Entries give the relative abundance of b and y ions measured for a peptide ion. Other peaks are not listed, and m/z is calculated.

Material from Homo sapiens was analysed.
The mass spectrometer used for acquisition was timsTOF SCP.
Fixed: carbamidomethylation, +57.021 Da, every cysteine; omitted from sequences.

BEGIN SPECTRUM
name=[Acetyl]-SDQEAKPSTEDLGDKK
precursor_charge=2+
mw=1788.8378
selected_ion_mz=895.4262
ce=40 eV
MZ	intensity	Ion
275.208	0.75	y2
373.135	0.71	b3
502.178	1.00	b4
560.340	0.57	y5
701.310	0.38	b6
986.443	0.35	b9
992.490	0.43	y9
1217.637	0.06	y11
END SPECTRUM

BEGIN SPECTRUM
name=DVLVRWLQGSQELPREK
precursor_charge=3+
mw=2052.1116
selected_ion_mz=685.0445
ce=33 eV
MZ	intensity	Ion
328.187	0.65	b3
386.222	0.75	y6^2+
586.307	0.90	y10^2+
642.393	0.97	y5
771.436	1.00	y6
813.939	0.61	y13^2+
1010.578	0.48	b8
1043.548	0.58	y9
1067.600	0.61	b9
END SPECTRUM

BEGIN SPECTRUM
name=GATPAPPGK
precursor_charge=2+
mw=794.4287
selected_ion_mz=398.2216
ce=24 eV
MZ	intensity	Ion
301.187	0.40	y3
398.240	1.00	y4
469.277	0.26	y5
566.330	0.47	y6
667.377	0.21	y7
END SPECTRUM

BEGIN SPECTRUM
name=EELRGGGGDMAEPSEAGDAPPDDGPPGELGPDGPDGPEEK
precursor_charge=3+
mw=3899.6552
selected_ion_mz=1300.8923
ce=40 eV
MZ	intensity	Ion
559.272	0.32	y5
699.342	0.28	b7
771.352	0.15	y7
795.868	0.51	y16^2+
824.378	0.25	y17^2+
828.373	0.21	y8
1036.458	0.34	y21^2+
1069.950	0.14	b22^2+
1097.475	0.17	y11
1301.557	1.00	y27^2+
1346.059	0.25	b28^2+
END SPECTRUM

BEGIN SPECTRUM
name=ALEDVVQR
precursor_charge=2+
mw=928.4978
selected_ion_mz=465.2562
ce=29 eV
MZ	intensity	Ion
303.178	0.69	y2
402.246	0.51	y3
501.314	0.48	y4
528.266	0.05	b5
616.341	1.00	y5
745.384	0.60	y6
858.468	0.31	y7
END SPECTRUM

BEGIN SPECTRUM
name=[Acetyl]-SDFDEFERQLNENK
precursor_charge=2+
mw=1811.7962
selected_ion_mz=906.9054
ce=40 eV
MZ	intensity	Ion
261.156	1.00	y2
392.145	0.58	b3
504.241	0.50	y4
636.215	0.75	b5
745.384	0.41	y6
1030.528	0.45	y8
1068.427	0.56	b8
1177.596	0.23	y9
1552.655	0.33	b12
END SPECTRUM

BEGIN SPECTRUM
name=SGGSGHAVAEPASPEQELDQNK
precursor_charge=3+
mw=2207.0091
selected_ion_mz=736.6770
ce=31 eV
MZ	intensity	Ion
261.156	0.26	y2
277.620	0.24	b7^2+
389.214	0.31	y3
427.194	0.38	b10^2+
437.717	0.15	y7^2+
475.720	0.29	b11^2+
502.238	0.27	y8^2+
504.241	0.12	y4
511.239	0.29	b12^2+
550.765	1.00	y9^2+
554.232	0.12	b7
554.755	0.31	b13^2+
594.281	0.51	y10^2+
617.325	0.10	y5
653.300	0.22	b8
667.802	0.30	b15^2+
678.326	0.41	y12^2+
724.337	0.18	b9
731.831	0.28	b16^2+
742.847	0.17	y13^2+
746.368	0.22	y6
796.353	0.41	b17^2+
852.895	0.27	b18^2+
853.380	0.34	b10
874.427	0.18	y7
910.408	0.22	b19^2+
1003.469	0.19	y8
1021.470	0.14	b12
1100.522	0.21	y9
1108.502	0.20	b13
1187.554	0.29	y10
END SPECTRUM

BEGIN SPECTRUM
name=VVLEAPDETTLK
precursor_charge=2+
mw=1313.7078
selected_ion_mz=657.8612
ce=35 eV
MZ	intensity	Ion
260.197	0.28	y2
312.228	0.56	b3
361.245	0.35	y3
441.271	0.41	b4
462.292	0.30	y4
512.308	0.23	b5
591.335	0.17	y5
706.362	0.59	y6
803.415	0.99	y7
853.430	0.25	b8
874.452	1.00	y8
1003.494	0.41	y9
1116.578	0.36	y10
1215.647	0.03	y11
END SPECTRUM

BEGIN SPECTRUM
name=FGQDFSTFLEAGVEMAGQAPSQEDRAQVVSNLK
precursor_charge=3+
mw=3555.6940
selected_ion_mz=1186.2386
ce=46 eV
MZ	intensity	Ion
333.156	0.50	b3
374.240	0.97	y3
448.183	0.53	b4
461.272	0.68	y4
507.806	0.81	y9^2+
560.340	0.79	y5
565.320	0.70	y10^2+
595.251	1.00	b5
659.409	0.34	y6
682.283	0.55	b6
783.331	0.06	b7
785.913	0.60	y14^2+
821.431	0.59	y15^2+
885.461	0.52	y16^2+
913.971	0.56	y17^2+
930.399	0.58	b8
949.490	0.48	y18^2+
1015.010	0.83	y19^2+
1043.483	0.24	b9
1079.531	0.28	y20^2+
1157.576	0.74	y22^2+
1172.526	0.52	b10
1257.616	0.58	y24^2+
END SPECTRUM